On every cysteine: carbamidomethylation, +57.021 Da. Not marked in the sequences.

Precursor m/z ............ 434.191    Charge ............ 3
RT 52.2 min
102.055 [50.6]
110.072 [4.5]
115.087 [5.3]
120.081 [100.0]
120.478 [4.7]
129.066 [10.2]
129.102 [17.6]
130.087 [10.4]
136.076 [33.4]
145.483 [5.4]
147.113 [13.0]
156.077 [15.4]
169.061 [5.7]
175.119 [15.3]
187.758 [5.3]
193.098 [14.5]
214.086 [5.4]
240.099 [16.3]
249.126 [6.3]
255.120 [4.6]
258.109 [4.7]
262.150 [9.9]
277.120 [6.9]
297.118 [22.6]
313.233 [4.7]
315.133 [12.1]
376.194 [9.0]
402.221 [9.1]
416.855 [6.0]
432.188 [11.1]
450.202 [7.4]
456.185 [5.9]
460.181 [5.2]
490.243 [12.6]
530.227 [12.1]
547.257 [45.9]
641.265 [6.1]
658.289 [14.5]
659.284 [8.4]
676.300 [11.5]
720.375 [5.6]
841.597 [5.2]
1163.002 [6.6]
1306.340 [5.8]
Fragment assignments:
175.119 → y1 +R
262.150 → y2 +S
376.194 → y3 +N
490.243 → y4 +N
547.257 → y5 +G
676.300 → y6 +E
258.109 → b2 +EQ
315.133 → b3 +G
530.227 → y5-NH3
658.289 → y6-H2O
659.284 → y6-NH3
240.099 → b2-H2O
297.118 → b3-H2O
460.181 → b4-H2O
102.055 → a1
249.126 → int. FE-CO
277.120 → int. FE
120.081 → immonium F
136.076 → immonium Y
Potential peptides:
1. EQGYFEGNNSR - 99%
Modifications: none
Formula: C54H77N17O21
Bond coverage: 8 of 10
Protein: Mitochondrial inner membrane m-AAA protease component YTA12 (YTA12, P40341)
Residues: 142-152
Observed mass: 1299.551 Da

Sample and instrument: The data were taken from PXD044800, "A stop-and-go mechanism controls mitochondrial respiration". Organism(s): Saccharomyces cerevisiae. Conditions of this sample: material: mitochondria. Peptides were produced with trypsin as the protease. Instrument for these spectra: Orbitrap Exploris 480.